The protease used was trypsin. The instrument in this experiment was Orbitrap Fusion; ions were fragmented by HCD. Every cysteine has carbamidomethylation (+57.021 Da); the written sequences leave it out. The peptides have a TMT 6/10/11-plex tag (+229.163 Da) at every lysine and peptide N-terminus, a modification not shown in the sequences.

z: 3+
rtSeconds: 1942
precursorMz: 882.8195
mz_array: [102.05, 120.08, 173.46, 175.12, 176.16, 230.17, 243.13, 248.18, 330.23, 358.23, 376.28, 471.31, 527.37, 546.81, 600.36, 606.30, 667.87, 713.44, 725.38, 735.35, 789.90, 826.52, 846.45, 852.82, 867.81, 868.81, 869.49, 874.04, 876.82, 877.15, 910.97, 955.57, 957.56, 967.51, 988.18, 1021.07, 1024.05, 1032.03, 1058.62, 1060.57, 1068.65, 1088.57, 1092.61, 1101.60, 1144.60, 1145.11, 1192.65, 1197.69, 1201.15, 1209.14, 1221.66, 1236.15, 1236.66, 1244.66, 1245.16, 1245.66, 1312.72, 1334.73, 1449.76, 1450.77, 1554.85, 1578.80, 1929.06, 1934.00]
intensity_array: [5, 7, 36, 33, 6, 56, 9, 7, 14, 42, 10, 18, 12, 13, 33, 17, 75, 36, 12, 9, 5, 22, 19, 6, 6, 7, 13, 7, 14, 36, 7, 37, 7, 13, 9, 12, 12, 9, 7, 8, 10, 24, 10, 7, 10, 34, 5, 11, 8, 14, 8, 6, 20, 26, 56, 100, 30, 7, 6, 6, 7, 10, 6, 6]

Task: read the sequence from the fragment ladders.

Precursor record: m/z 882.8195 | charge 3+ | neutral mass 2645.437 Da.

y series | from C-terminus | start H2O + H+ (19.018):
y1 175.12: +156.10 = R
y 606.30: +431.18 = a gap, left open
y 735.35: +129.05 = E
y 1092.61: +357.26 = K(+229.16)
y 1221.66: +129.05 = E
y 1334.73: +113.07 = L/I
y 1449.76: +115.03 = D
y 1578.80: +129.04 = E
y 1934.00: +355.20 = a gap, left open
Spacing between the final y ion and MH+: 712.44 = a gap, left open

b series, reading in from the N-terminus, initial value a proton (1.007):
b1 358.23: +357.22 = Q with the terminal +229.16
b2 471.31: +113.08 = L/I
b3 600.36: +129.05 = E
b4 713.44: +113.08 = L/I
b5 826.52: +113.08 = L/I
b6 955.57: +129.05 = E
b7 1068.65: +113.08 = L/I
b8 1197.69: +129.04 = E
b9 1312.72: +115.03 = D
b11 1554.85: +242.13 = possibly E + L/I (order not shown)

These singly charged ions give only part of the sequence: QLELLELEDLEKE{431.18}R. Any L could be I.

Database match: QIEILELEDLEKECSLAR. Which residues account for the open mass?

The gap of 431.18 is C[Carbamidomethyl]SLA, calculated 431.184.
Peptide mass: 2645.435 Da (calculated).

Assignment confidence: 0.99
Explained peaks: y1 (175.12), y5 (606.30), y6 (735.35), y7 (1092.61), y7^2 (546.81), y8 (1221.66), y9 (1334.73), y9^2 (667.87), y10 (1449.76), y10^2 (725.38), y11 (1578.80), y11^2 (789.90), y12^2 (846.45), y13^2 (910.97), y14 (1934.00), y14^2 (967.51), y15^2 (1024.05), y16^2 (1088.57), y17^2 (1145.11), b1 (358.23), b2 (471.31), b3 (600.36), b4 (713.44), b5 (826.52), b6 (955.57), b7 (1068.65), b8 (1197.69), b9 (1312.72), b11 (1554.85), b13^2 (1021.07), b15^2 (1144.60), b16^2 (1201.15), b17^2 (1236.66), b16-NH3^2 (1192.65), a1 (330.23), p-H2O^3 (876.82), p-NH3^3 (877.15), int IE (243.13), imm E (102.05), whole tag (230.17), y10 isotope (1450.77)